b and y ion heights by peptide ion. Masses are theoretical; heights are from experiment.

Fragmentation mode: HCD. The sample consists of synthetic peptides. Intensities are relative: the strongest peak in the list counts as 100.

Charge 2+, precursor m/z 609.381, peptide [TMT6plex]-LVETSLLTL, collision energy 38
132.102 10.0% <y1>,
233.150 46.0% <y2>,
343.254 12.0% <b1>,
442.323 16.0% <b2>,
571.365 21.0% <b3>,
672.413 23.0% <b4>,
759.445 100.0% <b5>,
872.529 67.0% <b6>,
985.613 12.0% <b7>

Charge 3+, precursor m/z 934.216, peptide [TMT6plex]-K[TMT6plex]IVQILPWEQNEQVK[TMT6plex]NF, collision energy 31
350.760 4.0% <b2 2+>,
400.294 8.0% <b3 2+>,
464.323 44.0% <b4 2+>,
520.865 73.3% <b5 2+>,
577.407 100.0% <b6 2+>,
587.428 2.7% <b1>,
625.934 4.0% <b7 2+>,
637.387 17.3% <y3>,
700.512 2.7% <b2>,
718.973 6.7% <b8 2+>,
736.456 8.0% <y4>,
783.495 10.7% <b9 2+>,
799.581 4.0% <b3>,
824.420 20.0% <y11 2+>,
847.524 5.3% <b10 2+>,
864.514 9.3% <y5>,
880.962 2.7% <y12 2+>,
927.639 10.7% <b4>,
993.557 6.7% <y6>,
1033.096 2.7% <b13 2+>,
1040.723 14.7% <b5>,
1107.600 9.3% <y7>,
1153.807 29.3% <b6>,
1235.658 9.3% <y8>,
1364.701 8.0% <y9>,
1436.939 2.7% <b8>,
1550.780 2.7% <y10>,
1647.833 12.0% <y11>

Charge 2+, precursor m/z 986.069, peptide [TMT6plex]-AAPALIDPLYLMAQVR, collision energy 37
175.119 10.0% <y1>,
274.187 2.0% <y2>,
301.207 39.0% <b1>,
372.244 46.0% <b2>,
469.297 3.0% <b3>,
540.334 11.0% <b4>,
604.324 2.0% <y5>,
653.418 16.0% <b5>,
717.408 4.0% <y6>,
766.502 9.0% <b6>,
880.471 4.0% <y7>,
881.529 28.0% <b7>,
1090.608 100.0% <y9>,
1205.635 11.0% <y10>,
1254.729 2.0% <b10>,
1318.719 8.0% <y11>,
1431.803 5.0% <y12>,
1502.840 3.0% <y13>,
1599.893 22.0% <y14>,
1670.930 6.0% <y15>

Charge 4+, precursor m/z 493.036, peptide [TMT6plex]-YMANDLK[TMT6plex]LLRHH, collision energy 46
156.077 77.0% <y1>,
293.136 7.0% <y2>,
393.234 100.0% <b1>,
449.237 6.0% <y3>,
516.835 9.0% <y6 2+>,
524.274 58.0% <b2>,
559.669 1.0% <b10 3+>,
562.321 7.0% <y4>,
573.377 4.0% <y7 2+>,
595.311 21.0% <b3>,
630.891 2.0% <y8 2+>,
647.865 6.0% <b7 2+>,
675.405 8.0% <y5>,
704.407 1.0% <b8 2+>,
709.354 7.0% <b4>,
760.949 1.0% <b9 2+>,
824.381 15.0% <b5>,
937.465 2.0% <b6>

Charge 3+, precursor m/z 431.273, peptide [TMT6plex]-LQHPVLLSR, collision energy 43
175.119 26.0% <y1>,
262.151 9.0% <y2>,
304.690 5.0% <b3 2+>,
343.254 87.0% <b1>,
353.216 1.0% <b4 2+>,
375.235 13.0% <y3>,
402.750 1.0% <b5 2+>,
471.313 100.0% <b2>,
488.319 51.0% <y4>,
587.388 34.0% <y5>,
608.372 16.0% <b3>,
684.440 20.0% <y6>

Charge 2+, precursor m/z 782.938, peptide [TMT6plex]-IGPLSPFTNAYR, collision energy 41
175.119 88.0% <y1>,
338.182 12.0% <y2>,
343.254 83.0% <b1>,
400.276 65.0% <b2>,
409.219 17.0% <y3>,
497.328 8.0% <b3>,
523.262 12.0% <y4>,
610.413 46.0% <b4>,
624.310 14.0% <y5>,
697.445 88.0% <b5>,
771.378 3.0% <y6>,
868.431 51.0% <y7>,
941.566 14.0% <b7>,
955.463 24.0% <y8>,
1042.613 7.0% <b8>,
1068.547 9.0% <y9>,
1156.656 13.0% <b9>,
1165.600 37.0% <y10>,
1222.621 100.0% <y11>,
1227.693 3.0% <b10>

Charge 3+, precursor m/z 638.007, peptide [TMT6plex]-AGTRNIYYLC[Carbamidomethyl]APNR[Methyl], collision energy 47
189.135 100.0% <y1>,
301.207 20.0% <b1>,
303.178 5.0% <y2>,
308.192 25.0% <b4 2+>,
358.229 37.0% <b2>,
365.214 26.0% <b5 2+>,
400.230 24.0% <y3>,
421.756 16.0% <b6 2+>,
459.276 25.0% <b3>,
471.267 20.0% <y4>,
503.288 44.0% <b7 2+>,
584.819 40.0% <b8 2+>,
615.378 5.0% <b4>,
631.298 27.0% <y5>,
641.361 17.0% <b9 2+>,
721.377 10.0% <b10 2+>,
727.372 4.0% <y11 2+>,
744.382 20.0% <y6>,
907.445 23.0% <y7>,
1005.568 5.0% <b7>,
1070.509 12.0% <y8>,
1168.631 4.0% <b8>,
1183.593 4.0% <y9>,
1297.636 5.0% <y10>

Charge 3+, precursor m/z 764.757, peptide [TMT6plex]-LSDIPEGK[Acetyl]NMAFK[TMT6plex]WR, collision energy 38
175.119 21.0% <y1>,
343.254 22.0% <b1>,
361.198 6.0% <y2>,
430.286 9.0% <b2>,
468.784 5.0% <y5 2+>,
534.305 6.0% <y6 2+>,
545.313 100.0% <b3>,
556.313 3.0% <b8 2+>,
591.326 3.0% <y7 2+>,
658.397 38.0% <b4>,
704.890 21.0% <y9 2+>,
769.411 5.0% <y10 2+>,
817.937 30.0% <y11 2+>,
865.525 8.0% <y4>,
874.479 21.0% <y12 2+>,
884.493 9.0% <b6>,
936.562 7.0% <y5>,
941.514 5.0% <b7>,
966.537 3.0% <b13 2+>,
975.509 6.0% <y14 2+>,
1059.577 8.0% <b14 2+>,
1067.602 13.0% <y6>,
1111.620 3.0% <b8>,
1181.645 6.0% <y7>,
1351.751 3.0% <y8>,
1408.772 4.0% <y9>,
1634.867 6.0% <y11>

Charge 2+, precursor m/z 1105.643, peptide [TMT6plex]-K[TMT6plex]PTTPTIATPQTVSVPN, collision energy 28
230.114 77.5% <y2>,
329.182 10.0% <y3>,
587.428 27.5% <b1>,
634.903 20.0% <b8 2+>,
685.426 97.5% <b9 2+>,
797.982 40.0% <b11 2+>,
841.441 7.5% <y8>,
848.506 70.0% <b12 2+>,
886.576 17.5% <b4>,
898.040 75.0% <b13 2+>,
941.556 85.0% <b14 2+>,
991.090 40.0% <b15 2+>,
1039.617 2.5% <b16 2+>,
1084.677 2.5% <b6>,
1197.761 20.0% <b7>,
1268.798 27.5% <b8>,
1369.846 100.0% <b9>,
1594.957 2.5% <b11>,
1981.173 2.5% <b15>